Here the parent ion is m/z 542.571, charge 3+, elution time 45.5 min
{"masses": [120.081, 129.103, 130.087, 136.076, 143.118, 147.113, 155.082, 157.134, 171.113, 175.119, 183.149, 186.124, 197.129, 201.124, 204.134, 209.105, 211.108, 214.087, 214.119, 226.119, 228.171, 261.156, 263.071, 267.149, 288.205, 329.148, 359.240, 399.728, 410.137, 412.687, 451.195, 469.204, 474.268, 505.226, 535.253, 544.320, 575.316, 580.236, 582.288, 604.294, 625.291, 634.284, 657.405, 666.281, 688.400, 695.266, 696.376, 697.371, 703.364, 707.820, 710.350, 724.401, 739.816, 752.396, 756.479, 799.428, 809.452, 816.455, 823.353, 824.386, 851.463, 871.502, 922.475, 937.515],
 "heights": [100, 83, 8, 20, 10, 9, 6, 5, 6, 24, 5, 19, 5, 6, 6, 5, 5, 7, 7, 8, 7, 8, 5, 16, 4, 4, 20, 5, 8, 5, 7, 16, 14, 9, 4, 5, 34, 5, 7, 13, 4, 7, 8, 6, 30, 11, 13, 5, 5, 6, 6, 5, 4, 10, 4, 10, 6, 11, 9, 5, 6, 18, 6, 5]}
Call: FFM(ox)DFVKDESC(cam)GK
Match probability: 99%
Explained intensity: 42%
Bond coverage: 9 of 12
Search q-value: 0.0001
Peak assignments: 147.113 -> y1 | 204.134 -> y2 | 451.195 -> y4 | 580.236 -> y5 | 695.266 -> y6 | 823.353 -> y7 | 535.253 -> y9^2 | 666.281 -> y11^2 | 739.816 -> y12^2 | 129.103 -> y1-H2O | 130.087 -> y1-NH3 | 186.124 -> y2-H2O | 634.284 -> y11-CH4SO^2 | 707.820 -> y12-CH4SO^2 | 267.149 -> a2 | 410.137 -> internal FM(ox)D | 120.081 -> F immonium
Probable co-eluting peptide: VKPGAGGEIQLTDALR [z=3] - 175.119 -> y1 | 228.171 -> b2 | 288.205 -> y2 | 359.240 -> y3 | 474.268 -> y4 | 575.316 -> y5 | 688.400 -> y6 | 809.452 -> b9 | 816.455 -> y7

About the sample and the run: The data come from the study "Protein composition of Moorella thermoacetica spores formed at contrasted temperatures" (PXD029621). The biological source of the sample is Moorella thermoacetica ATCC 39073. Sample details: strain: ATCC 39073; material: spores; treatment: sporulation at 55 °C; medium: meat liver agar; extract: total spore protein extract. The digesting enzyme was trypsin. Tandem mass spectra were obtained on Exactive Plus by means of HCD fragmentation.